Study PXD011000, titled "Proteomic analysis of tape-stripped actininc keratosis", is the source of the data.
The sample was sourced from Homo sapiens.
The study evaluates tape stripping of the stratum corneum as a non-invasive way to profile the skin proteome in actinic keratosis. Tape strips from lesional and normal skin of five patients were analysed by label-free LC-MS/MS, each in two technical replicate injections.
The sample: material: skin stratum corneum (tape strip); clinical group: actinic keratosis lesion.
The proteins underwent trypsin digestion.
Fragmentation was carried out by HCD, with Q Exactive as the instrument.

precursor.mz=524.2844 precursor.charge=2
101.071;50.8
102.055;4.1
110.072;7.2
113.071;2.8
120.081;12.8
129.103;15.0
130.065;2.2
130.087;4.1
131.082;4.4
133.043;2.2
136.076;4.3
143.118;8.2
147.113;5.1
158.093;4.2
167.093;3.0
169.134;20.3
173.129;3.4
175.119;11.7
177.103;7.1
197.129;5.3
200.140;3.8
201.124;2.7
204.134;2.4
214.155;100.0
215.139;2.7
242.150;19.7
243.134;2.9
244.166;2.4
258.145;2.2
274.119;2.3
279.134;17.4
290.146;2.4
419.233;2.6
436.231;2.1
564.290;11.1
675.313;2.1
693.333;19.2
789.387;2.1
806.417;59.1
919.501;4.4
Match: [+57.0215]-AILEQNFR
How sure: 0.85
Not ruled out: none
Mods: carbamidomethylation on the N-terminus
Molecular formula: C46H74N14O14
Theoretical neutral mass: 1046.5509 Da
Precursor error: +3.2 ppm
Intensity explained: 69%
Backbone bonds with an ion: 6 of 7
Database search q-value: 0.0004
Precursor neutral mass: 1046.554 Da
Residues whose order the peaks leave open: N6-F7
Fragment assignments:
- 101.07: a1
- 102.06: E immonium
- 120.08: F immonium
- 158.09: y1-17
- 175.12: y1
- 214.16: a2
- 215.14: LE-28 internal
- 242.15: b2
- 243.13: LE internal
- 436.23: y3
- 564.29: y4
- 693.33: y5
- 789.39: y6-17
- 806.42: y6
- 919.50: y7